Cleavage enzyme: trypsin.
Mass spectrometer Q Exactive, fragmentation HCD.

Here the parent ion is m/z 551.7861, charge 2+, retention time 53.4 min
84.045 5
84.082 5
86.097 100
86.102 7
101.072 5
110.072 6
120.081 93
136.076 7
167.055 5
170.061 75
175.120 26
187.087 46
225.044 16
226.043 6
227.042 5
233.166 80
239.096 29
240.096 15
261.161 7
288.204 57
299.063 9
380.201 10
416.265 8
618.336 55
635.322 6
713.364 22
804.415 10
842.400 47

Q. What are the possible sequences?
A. FIEFYDIR
Estimated confidence: strong, 95%
Other candidates: none found

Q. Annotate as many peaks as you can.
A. immonium E-H2O (84.045), immonium L/I (86.097), immonium F (120.081), immonium Y (136.076), y1 (175.120), a2 (233.166), b2 (261.161), y2 (288.204), y5 (713.364), y6 (842.400)

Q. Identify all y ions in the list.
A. y1, y2, y5 and y6.